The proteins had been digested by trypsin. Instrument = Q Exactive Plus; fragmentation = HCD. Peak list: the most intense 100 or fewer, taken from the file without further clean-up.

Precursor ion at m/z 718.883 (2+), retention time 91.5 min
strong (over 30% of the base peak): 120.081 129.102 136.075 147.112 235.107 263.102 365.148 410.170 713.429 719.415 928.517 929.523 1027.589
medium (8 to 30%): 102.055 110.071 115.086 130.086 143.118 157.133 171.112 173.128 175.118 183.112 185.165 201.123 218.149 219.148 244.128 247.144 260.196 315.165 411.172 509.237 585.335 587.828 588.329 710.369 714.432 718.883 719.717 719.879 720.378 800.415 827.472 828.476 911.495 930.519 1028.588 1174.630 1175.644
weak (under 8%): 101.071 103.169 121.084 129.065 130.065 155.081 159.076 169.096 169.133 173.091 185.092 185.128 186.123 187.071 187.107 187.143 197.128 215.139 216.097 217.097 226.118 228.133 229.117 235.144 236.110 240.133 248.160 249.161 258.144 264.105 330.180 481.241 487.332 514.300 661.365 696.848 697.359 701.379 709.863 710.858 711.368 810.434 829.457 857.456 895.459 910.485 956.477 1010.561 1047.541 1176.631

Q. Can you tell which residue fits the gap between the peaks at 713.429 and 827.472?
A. It works out to 114.043, which fits asparagine (N) (residue mass 114.043).

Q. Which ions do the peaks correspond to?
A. immonium E = 102.055, immonium F = 120.081, immonium F 13C = 121.084, y1-H2O = 129.102, y1-NH3 = 130.086, y1 = 147.112, internal LA-CO = 157.133, internal LA = 185.128, y2-NH3 = 201.123, internal TN = 216.097, y2 = 218.149, internal FV-CO = 219.148, a2 = 235.107, a2 13C = 236.110, internal FV = 247.144, b2 = 263.102, b2 13C = 264.105, internal VTN = 315.165, b3 = 410.170, b3 13C = 411.172, a4 = 481.241, y4 = 487.332, b4 = 509.237, y9++ = 514.300, y10++ = 587.828, y10++ 13C = 588.329, y11++ = 661.365, p-NH3++ = 710.369, y6 = 713.429, y6 13C = 714.432, y7 = 827.472, y7 13C = 828.476, y8-NH3 = 911.495, y8 = 928.517, y8 13C = 929.523, y8 13C2 = 930.519, y9-NH3 = 1010.561, y9 = 1027.589, y9 13C = 1028.588

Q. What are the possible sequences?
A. DFFVTNPERLAK - confident

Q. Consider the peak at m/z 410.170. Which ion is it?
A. m/z 410.170 is assigned as b3, that is, the first 3 residues (DFF), charge 1+.

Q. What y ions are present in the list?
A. y1, y2, y4, y6, y7, y8, y9, y10 and y11.